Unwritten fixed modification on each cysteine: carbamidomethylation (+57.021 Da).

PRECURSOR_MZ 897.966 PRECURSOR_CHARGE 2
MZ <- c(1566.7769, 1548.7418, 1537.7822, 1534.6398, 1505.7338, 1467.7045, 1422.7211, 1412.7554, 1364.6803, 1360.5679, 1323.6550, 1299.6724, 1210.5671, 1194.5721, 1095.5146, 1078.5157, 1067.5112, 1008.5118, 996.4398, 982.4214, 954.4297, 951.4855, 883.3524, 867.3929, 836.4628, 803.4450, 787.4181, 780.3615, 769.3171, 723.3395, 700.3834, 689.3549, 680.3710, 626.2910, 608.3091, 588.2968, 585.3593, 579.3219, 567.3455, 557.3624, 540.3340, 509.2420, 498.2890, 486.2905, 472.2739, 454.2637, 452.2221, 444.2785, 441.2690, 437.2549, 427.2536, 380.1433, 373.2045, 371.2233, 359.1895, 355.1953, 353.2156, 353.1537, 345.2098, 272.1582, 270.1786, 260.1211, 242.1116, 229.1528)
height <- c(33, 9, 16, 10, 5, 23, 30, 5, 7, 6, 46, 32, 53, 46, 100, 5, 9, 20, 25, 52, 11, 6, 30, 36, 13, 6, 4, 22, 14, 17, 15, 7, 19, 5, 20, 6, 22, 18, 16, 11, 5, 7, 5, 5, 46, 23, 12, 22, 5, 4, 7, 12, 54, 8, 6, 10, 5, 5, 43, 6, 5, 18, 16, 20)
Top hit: GTTLVEWIWGGFSVDK - probable
Modified residues: none; Elemental formula: C85H123N19O24; Explained intensity: 32%; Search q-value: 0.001; Order taken from the database: G1-T3, I8-K16
Interpreted peaks: 242.1116 is b3-H2O, 260.1211 is b3, 345.2098 is a4, 355.1953 is b4-H2O, 373.2045 is b4, 444.2785 is a5, 454.2637 is b5-H2O, 472.2739 is b5, 1008.5118 is y9, 1194.5721 is y10, 1323.6550 is y11, 1422.7211 is y12

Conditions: The sample material stems from Mus musculus. Recorded for this sample: material: sperm from caudal epididymis; time: 8 weeks old; multiplexed genotypes: Tmem232 knockout and wild type. Proteolytic enzyme: trypsin. Recorded on timsTOF Pro. Charge deconvolution was applied to those fragments whose charge was readable.